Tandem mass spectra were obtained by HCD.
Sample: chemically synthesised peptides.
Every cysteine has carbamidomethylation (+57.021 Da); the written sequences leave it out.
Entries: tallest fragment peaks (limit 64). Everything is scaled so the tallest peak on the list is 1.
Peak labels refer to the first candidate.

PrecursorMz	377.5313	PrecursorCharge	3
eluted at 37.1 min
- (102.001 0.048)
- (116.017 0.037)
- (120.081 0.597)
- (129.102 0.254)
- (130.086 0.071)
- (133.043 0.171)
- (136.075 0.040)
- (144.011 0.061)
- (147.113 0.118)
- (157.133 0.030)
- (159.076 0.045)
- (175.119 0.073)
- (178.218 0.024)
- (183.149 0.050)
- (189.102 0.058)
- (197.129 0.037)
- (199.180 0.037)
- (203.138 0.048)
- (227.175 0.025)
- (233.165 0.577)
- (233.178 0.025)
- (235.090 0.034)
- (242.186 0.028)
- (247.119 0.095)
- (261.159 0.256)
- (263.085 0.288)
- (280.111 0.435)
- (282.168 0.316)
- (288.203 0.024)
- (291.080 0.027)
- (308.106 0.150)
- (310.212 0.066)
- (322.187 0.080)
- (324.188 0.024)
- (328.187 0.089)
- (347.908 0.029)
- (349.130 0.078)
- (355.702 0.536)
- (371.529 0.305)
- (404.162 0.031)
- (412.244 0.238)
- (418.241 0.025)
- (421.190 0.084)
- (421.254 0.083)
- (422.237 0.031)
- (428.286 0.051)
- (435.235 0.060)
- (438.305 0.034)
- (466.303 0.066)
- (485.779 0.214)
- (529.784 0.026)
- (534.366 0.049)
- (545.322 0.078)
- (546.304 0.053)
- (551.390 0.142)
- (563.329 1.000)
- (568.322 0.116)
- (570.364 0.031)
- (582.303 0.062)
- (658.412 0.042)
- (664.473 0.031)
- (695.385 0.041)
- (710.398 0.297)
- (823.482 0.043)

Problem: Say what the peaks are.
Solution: 147.11 -> y1, 563.33 -> y4, 282.17 -> y4^2+, 710.40 -> y5, 355.70 -> y5^2+, 823.48 -> y6, 412.24 -> y6^2+, 485.78 -> y7^2+, 324.19 -> y7^3+, 308.11 -> b2, 421.19 -> b3, 129.10 -> y1-H2O, 130.09 -> y1-NH3, 545.32 -> y4-H2O, 546.30 -> y4-NH3, 133.04 -> a1, 280.11 -> a2, 371.53 -> p-H2O^3+, 233.17 -> internal FL-CO, 261.16 -> internal FL, 120.08 -> F immonium, 136.08 -> Y immonium

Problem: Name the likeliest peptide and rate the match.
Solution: CFLFPRYK, probability 0.99